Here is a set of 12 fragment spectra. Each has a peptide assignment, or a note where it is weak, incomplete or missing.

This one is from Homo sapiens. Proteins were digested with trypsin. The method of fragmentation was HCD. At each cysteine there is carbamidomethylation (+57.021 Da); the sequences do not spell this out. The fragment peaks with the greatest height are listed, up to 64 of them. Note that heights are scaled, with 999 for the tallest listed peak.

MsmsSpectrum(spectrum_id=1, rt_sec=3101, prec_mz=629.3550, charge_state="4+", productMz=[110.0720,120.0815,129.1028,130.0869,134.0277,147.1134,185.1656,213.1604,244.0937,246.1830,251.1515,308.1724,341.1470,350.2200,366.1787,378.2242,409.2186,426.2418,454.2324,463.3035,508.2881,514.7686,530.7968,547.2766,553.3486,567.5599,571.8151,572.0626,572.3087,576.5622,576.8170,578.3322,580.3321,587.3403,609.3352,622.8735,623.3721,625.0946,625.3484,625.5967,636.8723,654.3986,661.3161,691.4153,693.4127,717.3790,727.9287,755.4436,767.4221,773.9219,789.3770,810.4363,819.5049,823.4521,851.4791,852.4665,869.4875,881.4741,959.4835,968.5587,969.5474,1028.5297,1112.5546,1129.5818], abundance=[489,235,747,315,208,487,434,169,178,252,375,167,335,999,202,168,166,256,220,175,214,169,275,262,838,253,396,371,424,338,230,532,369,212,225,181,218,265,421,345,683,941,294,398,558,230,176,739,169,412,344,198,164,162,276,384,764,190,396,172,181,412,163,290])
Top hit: VLHLDLKPENILCVNTTGHLVK with an M+1 precursor
P(correct): 0.85
Modified residues: only the fixed ones; Share of listed intensity explained: 61%; Species: Homo sapiens; Stretches of unproven order: V1-L2, P8-N10, G18-L20
Marked peaks:
b3 350.2200
y6 654.3986
y5 553.3486
y8 869.4875
y1-H2O 129.1028
y7 755.4436
b11(2+) 636.8723
b12(2+) 693.4127
b5 578.3322
immonium H 110.0720
y1 147.1134
a2 185.1656
b6 691.4153
b10-NH3(2+) 571.8151
y8-NH3 852.4665
internal LH 251.1515
b10(2+) 580.3321
internal PEN 341.1470
y1-NH3 130.0869
y8-H2O 851.4791
y8-H2O(2+) 426.2418
y2 246.1830
internal PENI 454.2324
internal HLD 366.1787
internal EN 244.0937
b4 463.3035
y9 968.5587
b2 213.1604
y7(2+) 378.2242
internal GHL 308.1724
internal TGHL 409.2186
b7 819.5049

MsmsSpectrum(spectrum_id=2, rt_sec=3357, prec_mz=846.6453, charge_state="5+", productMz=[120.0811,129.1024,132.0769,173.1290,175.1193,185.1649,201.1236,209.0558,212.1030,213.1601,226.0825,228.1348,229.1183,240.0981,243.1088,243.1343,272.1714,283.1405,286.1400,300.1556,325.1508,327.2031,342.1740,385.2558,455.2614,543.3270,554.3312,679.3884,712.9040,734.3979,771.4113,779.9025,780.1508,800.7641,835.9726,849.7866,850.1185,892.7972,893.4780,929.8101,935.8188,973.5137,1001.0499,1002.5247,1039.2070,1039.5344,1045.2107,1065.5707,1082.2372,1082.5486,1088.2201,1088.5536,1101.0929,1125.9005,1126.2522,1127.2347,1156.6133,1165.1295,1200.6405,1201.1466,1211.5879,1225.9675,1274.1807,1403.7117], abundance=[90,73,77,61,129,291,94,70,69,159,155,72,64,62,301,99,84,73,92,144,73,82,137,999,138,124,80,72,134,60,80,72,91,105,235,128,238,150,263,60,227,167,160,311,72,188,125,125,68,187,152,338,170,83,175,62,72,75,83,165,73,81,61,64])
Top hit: VLNQVADLLEQSLEEFAQAESKDQGKTLALARTMDIPR with an M+1 precursor
P(correct): 0.90
Modified residues: none; Share of listed intensity explained: 74%; Species: Homo sapiens; Stretches of unproven order: V1-L2, A6-L8, S21-K22, Q24-K26, T27-D35
Marked peaks:
y3 385.2558
y29(3+) 13C 1088.5536
y27(3+) 1002.5247
internal NQ 243.1088
a2 185.1649
y16(2+) 893.4780
y23(3+) 13C 850.1185
y15(2+) 835.9726
y25(3+) 935.8188
y20(2+) 1101.0929
y26(3+) 973.5137
y22(2+) 13C 1201.1466
y18(2+) 1001.0499
b2 213.1601
y29(3+) 1088.2201
y24(3+) 892.7972
internal ADL 300.1556
b4 455.2614
y1 175.1193
y23(3+) 849.7866
y28(3+) 1045.2107
y19(2+) 1065.5707
y22(3+) 800.7641
internal LE 243.1343
internal SL 201.1236
internal VAD 286.1400
immonium F 120.0811
y2 272.1714
y22(2+) 1200.6405
y30(3+) 1125.9005
b3 327.2031
b5 554.3312
y21(2+) 1165.1295
y21-NH3(2+) 1156.6133
internal LN 228.1348
y12(2+) 679.3884
internal DL 229.1183
internal SL-CO 173.1290
y23(2+) 1274.1807
y20(3+) 734.3979

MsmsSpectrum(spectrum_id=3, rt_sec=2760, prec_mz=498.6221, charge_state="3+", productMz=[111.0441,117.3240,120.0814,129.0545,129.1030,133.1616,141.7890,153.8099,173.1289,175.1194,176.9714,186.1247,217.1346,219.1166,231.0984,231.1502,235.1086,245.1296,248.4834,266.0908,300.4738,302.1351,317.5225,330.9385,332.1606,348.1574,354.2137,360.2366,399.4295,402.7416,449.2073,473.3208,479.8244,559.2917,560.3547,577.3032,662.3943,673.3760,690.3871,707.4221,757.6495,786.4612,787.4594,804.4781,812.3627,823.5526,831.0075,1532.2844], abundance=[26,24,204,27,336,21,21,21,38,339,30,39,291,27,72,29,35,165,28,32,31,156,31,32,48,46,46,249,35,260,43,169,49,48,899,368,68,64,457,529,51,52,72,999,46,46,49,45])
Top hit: KTEAFIPFSLGKR
P(correct): 0.99
Modified residues: none; Share of listed intensity explained: 82%; Species: Homo sapiens; Stretches of unproven order: K1-F5, G11-K12
Marked peaks:
y7 804.4781
y5 560.3547
y6 707.4221
b6 690.3871
b5 577.3032
y1 175.1194
internal PF-CO 217.1346
y7(2+) 402.7416
y3 360.2366
immonium F 120.0814
y4 473.3208
internal PF 245.1296
internal TEA 302.1351
internal TE 231.0984
a6 662.3943
y7-H2O 786.4612
b5-H2O 559.2917
internal PFS 332.1606
internal EAF 348.1574
y6(2+) 354.2137
internal TEAF 449.2073
internal GK 186.1247
internal FS 235.1086

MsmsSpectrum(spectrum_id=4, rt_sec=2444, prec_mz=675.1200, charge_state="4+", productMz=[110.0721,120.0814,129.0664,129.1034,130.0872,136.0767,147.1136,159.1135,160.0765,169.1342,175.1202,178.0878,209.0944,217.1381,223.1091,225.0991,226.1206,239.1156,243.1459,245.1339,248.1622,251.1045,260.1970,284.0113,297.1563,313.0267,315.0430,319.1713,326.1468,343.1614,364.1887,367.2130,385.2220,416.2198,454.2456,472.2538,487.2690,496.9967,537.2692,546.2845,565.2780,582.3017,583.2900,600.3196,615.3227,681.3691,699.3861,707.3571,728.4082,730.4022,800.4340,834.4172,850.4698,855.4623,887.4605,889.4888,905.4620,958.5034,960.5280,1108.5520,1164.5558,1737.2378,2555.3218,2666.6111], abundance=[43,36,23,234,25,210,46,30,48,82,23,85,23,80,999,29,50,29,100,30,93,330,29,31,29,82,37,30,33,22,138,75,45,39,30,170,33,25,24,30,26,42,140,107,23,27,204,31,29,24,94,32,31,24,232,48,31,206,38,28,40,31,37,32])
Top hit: SYLMN(deam)KLAGKNKGFSLGSTVKSHTK
P(correct): 0.65
Close rivals: SYLMNKLAGKN(deam)KGFSLGSTVKSHTK (0.20)
Too few site-determining ions to place the modification firmly.
Species: Homo sapiens
Marked peaks, assuming the first:
a2 223.1091
b2 251.1045
y1-H2O 129.1034
immonium Y 136.0767
y4 472.2538
b3 364.1887
internal KN 243.1459
y2 248.1622
internal LM-CO 217.1381
y3-H2O 367.2130
y1 147.1136
y3 385.2220
immonium H 110.0721
immonium F 120.0814
internal SHT 326.1468
b7-NH3 834.4172
y4-H2O 454.2456
internal LM 245.1339
internal SH 225.0991
internal HT 239.1156
y1-NH3 130.0872
y14-NH3(2+) 730.4022
internal AG 129.0664

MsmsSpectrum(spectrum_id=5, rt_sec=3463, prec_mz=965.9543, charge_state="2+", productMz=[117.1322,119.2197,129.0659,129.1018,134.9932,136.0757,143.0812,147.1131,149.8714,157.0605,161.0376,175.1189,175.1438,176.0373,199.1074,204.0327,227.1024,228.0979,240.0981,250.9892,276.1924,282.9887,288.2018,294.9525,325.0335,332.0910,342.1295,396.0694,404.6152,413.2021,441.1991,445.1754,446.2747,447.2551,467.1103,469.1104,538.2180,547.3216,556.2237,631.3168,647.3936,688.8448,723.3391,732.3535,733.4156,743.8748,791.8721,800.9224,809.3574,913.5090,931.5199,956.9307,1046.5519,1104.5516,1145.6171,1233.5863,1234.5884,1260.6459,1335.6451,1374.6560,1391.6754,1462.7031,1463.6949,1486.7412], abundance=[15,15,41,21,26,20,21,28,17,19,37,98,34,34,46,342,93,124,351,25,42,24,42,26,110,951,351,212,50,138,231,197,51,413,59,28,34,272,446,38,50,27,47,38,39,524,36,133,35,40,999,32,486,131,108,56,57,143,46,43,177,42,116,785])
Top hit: (carb)-CQLPEDVDPTSVTSALR
P(correct): 0.90
Modified residues: carbamylation on the N-terminus; Share of listed intensity explained: 51%; Species: Homo sapiens; Stretches of unproven order: C1-L3, P4-E5, P9-T10, S11-V12, S14-A15
Marked peaks:
y9 931.5199
y14 1486.7412
y14(2+) 743.8748
y10 1046.5519
internal PEDVD 556.2237
internal PED 342.1295
y5 547.3216
internal PEDV 441.1991
y12 1260.6459
internal VDPT 413.2021
y11 1145.6171
y1 175.1189
y4 446.2747
y2 288.2018
y9-H2O 913.5090
y7 733.4156

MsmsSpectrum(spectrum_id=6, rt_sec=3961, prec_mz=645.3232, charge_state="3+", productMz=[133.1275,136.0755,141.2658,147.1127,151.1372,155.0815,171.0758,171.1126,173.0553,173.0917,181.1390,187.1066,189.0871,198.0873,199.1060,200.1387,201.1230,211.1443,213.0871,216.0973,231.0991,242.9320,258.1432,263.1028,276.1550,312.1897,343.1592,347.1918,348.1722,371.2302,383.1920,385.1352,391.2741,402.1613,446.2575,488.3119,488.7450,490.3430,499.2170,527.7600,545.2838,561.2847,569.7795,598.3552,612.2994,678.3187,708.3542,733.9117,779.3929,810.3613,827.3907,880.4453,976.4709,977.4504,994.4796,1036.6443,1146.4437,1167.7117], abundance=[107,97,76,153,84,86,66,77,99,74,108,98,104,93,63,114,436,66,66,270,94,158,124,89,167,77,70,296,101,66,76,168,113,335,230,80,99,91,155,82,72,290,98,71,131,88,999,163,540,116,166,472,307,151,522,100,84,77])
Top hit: (carb)-KDDPLTNLNTAFDVAEK
P(correct): 0.99
Modified residues: carbamylation on the N-terminus; Share of listed intensity explained: 71%; Species: Homo sapiens; Stretches of unproven order: K1-D3, T6-N7
Marked peaks:
y6 708.3542
y7 779.3929
y9 994.4796
y8 880.4453
b3 402.1613
y9-H2O 976.4709
y3 347.1918
y5 561.2847
internal TN 216.0973
y4 446.2575
b3-NH3 385.1352
y2 276.1550
b7 827.3907
b4 499.2170
y1 147.1127
y9-NH3 977.4504
b5 612.2994
y2-H2O 258.1432
b7-NH3 810.3613
b6-H2O(2+) 348.1722
y9-H2O(2+) 488.7450
b10-NH3(2+) 569.7795
internal TN-H2O 198.0873
internal FD 263.1028
internal TA-H2O 155.0815
b9(2+) 527.7600
internal PLT 312.1897
internal VA 171.1126
internal TA 173.0917
y10-H2O(2+) 545.2838
internal DP 213.0871
internal PL 211.1443

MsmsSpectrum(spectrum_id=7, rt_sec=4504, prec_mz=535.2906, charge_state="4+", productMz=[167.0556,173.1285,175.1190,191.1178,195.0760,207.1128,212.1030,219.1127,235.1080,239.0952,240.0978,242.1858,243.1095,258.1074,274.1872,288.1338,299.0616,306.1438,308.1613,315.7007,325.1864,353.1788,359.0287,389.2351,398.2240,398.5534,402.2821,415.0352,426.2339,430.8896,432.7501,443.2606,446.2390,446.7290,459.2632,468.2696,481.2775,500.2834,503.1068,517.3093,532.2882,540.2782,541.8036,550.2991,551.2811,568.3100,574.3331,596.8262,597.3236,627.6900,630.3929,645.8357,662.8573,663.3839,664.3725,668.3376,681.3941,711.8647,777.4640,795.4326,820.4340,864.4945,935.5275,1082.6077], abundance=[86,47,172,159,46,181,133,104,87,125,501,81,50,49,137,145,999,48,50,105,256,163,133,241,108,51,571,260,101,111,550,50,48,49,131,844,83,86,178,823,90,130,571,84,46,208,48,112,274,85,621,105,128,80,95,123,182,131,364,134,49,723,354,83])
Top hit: EQIKSLNNQFASFIDKVR with an M+1 precursor
P(correct): 0.90
Modified residues: none; Share of listed intensity explained: 71%; Species: Homo sapiens; Stretches of unproven order: E1-Q2, I3-N7, N8-Q9
Marked peaks:
y8(2+) 468.2696
y4 517.3093
y7 864.4945
y5 630.3929
y3 402.2821
y9(2+) 541.8036
y7(2+) 432.7501
b2-H2O 240.0978
y6 777.4640
y8 935.5275
y10-NH3(2+) 597.3236
y6(2+) 389.2351
b5-H2O 568.3100
b6-H2O 681.3941
internal SF-CO 207.1128
y1 175.1190
b3-H2O 353.1788
internal FA-CO 191.1178
internal FAS-H2O 288.1338
y2 274.1872
b7-H2O 795.4326
y8-H2O(2+) 459.2632
y11(2+) 662.8573
y10-H2O(2+) 596.8262
b7-H2O(2+) 398.2240
y5(2+) 315.7007
internal FA 219.1127
internal SF 235.1080
y4-NH3 500.2834
b4-H2O 481.2775
y9 1082.6077
internal IK 242.1858
internal NQ 243.1095
internal KSLN 443.2606
b2 258.1074
internal FAS 306.1438

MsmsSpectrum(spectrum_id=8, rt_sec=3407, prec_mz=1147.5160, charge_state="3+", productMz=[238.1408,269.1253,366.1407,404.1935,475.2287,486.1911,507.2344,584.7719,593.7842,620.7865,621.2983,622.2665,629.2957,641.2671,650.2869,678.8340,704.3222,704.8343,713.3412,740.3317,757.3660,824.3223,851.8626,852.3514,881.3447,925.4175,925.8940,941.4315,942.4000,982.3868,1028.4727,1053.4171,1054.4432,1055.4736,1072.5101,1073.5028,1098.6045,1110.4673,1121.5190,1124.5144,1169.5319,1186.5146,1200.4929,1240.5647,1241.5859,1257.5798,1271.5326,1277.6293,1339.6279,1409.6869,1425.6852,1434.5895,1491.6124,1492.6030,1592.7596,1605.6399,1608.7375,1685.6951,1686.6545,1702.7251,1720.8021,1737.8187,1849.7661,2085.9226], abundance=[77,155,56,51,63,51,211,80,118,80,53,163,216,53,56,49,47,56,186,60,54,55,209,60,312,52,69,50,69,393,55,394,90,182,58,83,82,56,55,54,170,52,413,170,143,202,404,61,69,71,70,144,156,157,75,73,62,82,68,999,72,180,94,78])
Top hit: QSFTGHVSDINAVSFFPNGYAFATGSDDATCR with an M+1 precursor
P(correct): 0.90
Modified residues: only the fixed ones; Share of listed intensity explained: 78%; Species: Homo sapiens; Stretches of unproven order: Q1-V7, S8-I10, S14-F15, S26-D27, A29-R32
Marked peaks:
y16 1702.7251
y11 1200.4929
y12 1271.5326
y10 1053.4171
y9 982.3868
y8 881.3447
b12(2+) 629.2957
y4 507.2344
y16(2+) 851.8626
b12 1257.5798
b14-H2O(2+) 713.3412
b10-NH3 1055.4736
b16 1737.8187
b11-NH3 1169.5319
b12-NH3 1240.5647
y5 622.2665
y14 13C 1492.6030
y14 1491.6124
internal PNG 269.1253
y13 1434.5895
b11(2+) 593.7842
y17 1849.7661
y16-NH3 1685.6951
b12-NH3(2+) 620.7865
b11-H2O(2+) 584.7719
y15 1605.6399
b16-NH3 1720.8021
b14-H2O 1425.6852
b9-NH3 942.4000
b13-NH3 1339.6279
b7-NH3 740.3317
b10 1072.5101
y7 824.3223
b7 757.3660
b6-NH3 641.2671
b13(2+) 678.8340

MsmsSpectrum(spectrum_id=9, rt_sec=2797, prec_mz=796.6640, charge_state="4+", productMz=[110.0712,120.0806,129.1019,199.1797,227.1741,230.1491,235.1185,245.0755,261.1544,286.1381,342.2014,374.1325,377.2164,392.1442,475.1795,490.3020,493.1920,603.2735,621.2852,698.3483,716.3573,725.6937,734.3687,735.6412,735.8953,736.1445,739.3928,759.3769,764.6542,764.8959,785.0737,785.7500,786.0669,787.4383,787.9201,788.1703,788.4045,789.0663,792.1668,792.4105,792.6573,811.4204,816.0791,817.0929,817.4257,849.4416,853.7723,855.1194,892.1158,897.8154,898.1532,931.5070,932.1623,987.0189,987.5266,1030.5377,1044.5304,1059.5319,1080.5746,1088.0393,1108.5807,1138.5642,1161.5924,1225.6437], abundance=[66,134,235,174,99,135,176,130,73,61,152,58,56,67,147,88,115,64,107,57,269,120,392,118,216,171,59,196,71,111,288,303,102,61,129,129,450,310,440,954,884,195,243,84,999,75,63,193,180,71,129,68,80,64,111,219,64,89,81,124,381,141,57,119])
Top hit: EDFTKIPHGVSGVQDRMSVIWERGVVGGK
P(correct): 0.90
Modified residues: none; Share of listed intensity explained: 67%; Species: Homo sapiens; Stretches of unproven order: E1-D2, G9-V10, G12-D15, R16-I20, W21-G24, G27-K29
Marked peaks:
y23(3+) 817.4257
precursor-NH3(4+) 792.4105
precursor-NH3(4+) 13C 792.6573
precursor-H2O(4+) 792.1668
b6 734.3687
y21(2+) 1108.5807
y22(3+) 785.0737
b6-H2O 716.3573
y1-H2O 129.1019
y19(2+) 1030.5377
y27(4+) 13C 735.8953
y24(3+) 855.1194
internal PH 235.1185
y27(4+) 13C2 736.1445
b4-H2O 475.1795
y5(2+) 230.1491
immonium F 120.0806
b2 245.0755
y25(3+) 13C 898.1532
y23(2+) 1225.6437
y27(4+) 735.6412
b4 493.1920
y9 987.5266
b5 621.2852
internal FTKI 490.3020
y3 261.1544
y25(3+) 897.8154
y26(3+) 931.5070
b3 392.1442
immonium H 110.0712
y18(2+) 987.0189
b5-H2O 603.2735
y14(2+) 787.4383
y21(3+) 739.3928
b3-H2O 374.1325
internal FTK 377.2164

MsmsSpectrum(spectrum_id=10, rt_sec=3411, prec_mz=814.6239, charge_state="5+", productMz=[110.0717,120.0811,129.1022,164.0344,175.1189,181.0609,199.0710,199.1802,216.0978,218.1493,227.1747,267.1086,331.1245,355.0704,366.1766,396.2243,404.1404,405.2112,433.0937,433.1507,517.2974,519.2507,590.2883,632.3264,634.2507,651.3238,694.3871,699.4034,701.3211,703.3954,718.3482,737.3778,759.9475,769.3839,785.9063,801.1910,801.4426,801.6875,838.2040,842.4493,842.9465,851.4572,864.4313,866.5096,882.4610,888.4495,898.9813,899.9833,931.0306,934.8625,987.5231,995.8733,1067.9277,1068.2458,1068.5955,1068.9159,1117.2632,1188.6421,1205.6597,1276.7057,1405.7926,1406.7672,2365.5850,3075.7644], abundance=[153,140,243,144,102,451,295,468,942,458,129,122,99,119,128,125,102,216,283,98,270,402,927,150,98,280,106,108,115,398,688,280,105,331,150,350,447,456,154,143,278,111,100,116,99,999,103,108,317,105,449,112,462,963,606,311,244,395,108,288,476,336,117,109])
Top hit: SQSSNDTFPTAMHIAAAIEVHEVLLPGLQKLHDALDAK with an M+1 precursor
P(correct): 0.90
Modified residues: none; Share of listed intensity explained: 34%; Species: Homo sapiens; Stretches of unproven order: S1-Q2, S3-F8, P9-E19, V20-L24, P26-K30, A34-D36, A37-K38
Marked peaks:
b25(3+) 888.4495
b2 216.0978
y13 1405.7926
y30(3+) 1067.9277
y2 218.1493
y13(2+) 703.3954
y7 769.3839
b2-NH3 199.0710
y5 517.2974
y1-H2O 129.1022
immonium H 110.0717
y6 632.3264
immonium F 120.0811
internal EVH 366.1766
internal PGLQ 396.2243
y19(3+) 699.4034
y13-H2O(2+) 694.3871
y14(2+) 759.9475
internal SSND 404.1404
internal NDT 331.1245
y8 882.4610

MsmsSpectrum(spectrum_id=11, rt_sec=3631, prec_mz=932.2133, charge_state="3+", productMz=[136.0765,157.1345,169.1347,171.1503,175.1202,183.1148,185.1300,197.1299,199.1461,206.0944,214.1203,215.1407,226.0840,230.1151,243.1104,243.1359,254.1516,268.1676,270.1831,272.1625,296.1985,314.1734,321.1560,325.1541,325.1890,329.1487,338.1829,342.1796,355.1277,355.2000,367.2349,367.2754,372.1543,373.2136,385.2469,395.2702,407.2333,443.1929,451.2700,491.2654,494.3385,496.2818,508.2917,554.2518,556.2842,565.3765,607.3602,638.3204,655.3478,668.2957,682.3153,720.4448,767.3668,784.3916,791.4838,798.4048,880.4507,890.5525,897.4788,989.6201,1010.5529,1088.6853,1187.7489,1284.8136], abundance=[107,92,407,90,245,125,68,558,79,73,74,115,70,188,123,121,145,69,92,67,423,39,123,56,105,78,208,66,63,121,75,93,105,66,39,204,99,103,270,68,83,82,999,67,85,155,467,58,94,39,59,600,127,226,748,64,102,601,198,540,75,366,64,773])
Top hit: VNQEALEILSAITQPVVVVAIVGLYR
P(correct): 0.99
Modified residues: none; Share of listed intensity explained: 90%; Species: Homo sapiens; Stretches of unproven order: V1-N2, E4-L6, S10-Q14
Marked peaks:
y4 508.2917
y12 1284.8136
y7 791.4838
y8 890.5525
y6 720.4448
internal PV 197.1299
y9 989.6201
y5 607.3602
internal PVV 296.1985
internal PV-CO 169.1347
y10 1088.6853
y3 451.2700
y1 175.1202
b7 784.3916
y2 338.1829
internal PVVV 395.2702
b8 897.4788
internal TQ 230.1151
internal PVVVVA 565.3765
internal LSA-H2O 254.1516
b7-NH3 767.3668
internal NQ 243.1104
y2-NH3 321.1560
internal LE 243.1359
internal IT 215.1407
immonium Y 136.0765
internal NQE 372.1543
internal QPV 325.1890
internal NQEA 443.1929
b8-NH3 880.4507
b6 655.3478
internal AL-CO 157.1345
internal VVA 270.1831
internal VV-CO 171.1503
internal PVVVV 494.3385
internal VV 199.1461
internal QEA 329.1487
b9 1010.5529
b2 214.1203
internal AL 185.1300
y4-NH3 491.2654
internal LSA 272.1625
internal SAIT 373.2136
b3 342.1796
y11 1187.7489
b6-NH3 638.3204
b3-NH3 325.1541
internal EAL 314.1734
internal ILSA 385.2469

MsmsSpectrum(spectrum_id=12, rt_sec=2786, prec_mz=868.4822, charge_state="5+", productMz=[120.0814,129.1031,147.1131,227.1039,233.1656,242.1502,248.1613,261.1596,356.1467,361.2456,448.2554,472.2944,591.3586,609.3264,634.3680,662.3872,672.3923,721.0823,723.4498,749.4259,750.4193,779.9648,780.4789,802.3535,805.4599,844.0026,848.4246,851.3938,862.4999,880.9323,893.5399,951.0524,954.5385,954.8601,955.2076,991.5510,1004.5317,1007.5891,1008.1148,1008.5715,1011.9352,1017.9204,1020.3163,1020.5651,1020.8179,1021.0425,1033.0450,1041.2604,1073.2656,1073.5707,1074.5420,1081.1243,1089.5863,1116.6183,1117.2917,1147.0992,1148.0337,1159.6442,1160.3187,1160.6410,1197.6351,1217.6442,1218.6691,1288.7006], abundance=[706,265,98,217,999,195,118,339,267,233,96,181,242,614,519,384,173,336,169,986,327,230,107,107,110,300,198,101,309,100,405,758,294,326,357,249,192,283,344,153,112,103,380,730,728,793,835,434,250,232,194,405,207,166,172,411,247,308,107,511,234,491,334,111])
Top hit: FLPFKVVEKKTKPYIQVDIGGGQTKTFAPEEISAMVLTK
P(correct): 0.90
Modified residues: none; Share of listed intensity explained: 51%; Species: Homo sapiens; Stretches of unproven order: F1-L2, P3-K12, P13-V17, G21-F27, P29-E30, M35-V36
Marked peaks:
a2 233.1656
y7 749.4259
y20(2+) 1033.0450
immonium F 120.0814
y11(2+) 609.3264
y11 1217.6442
b28(3+) 1041.2604
y22(2+) 1147.0992
b18(2+) 1081.1243
y6 662.3872
b2 261.1596
b18(3+) 721.0823
y8 862.4999
b31(3+) 1159.6442
internal PEE 356.1467
y1-H2O 129.1031
y9 991.5510
y5 591.3586
y3 361.2456
internal PE 227.1039
y21(2+) 1089.5863
internal IQ 242.1502
y19(2+) 1004.5317
internal PFKV 472.2944
b12(2+) 723.4498
b30(3+) 1116.6183
y2 248.1613
y12 1288.7006
y1 147.1131
internal KTFA 448.2554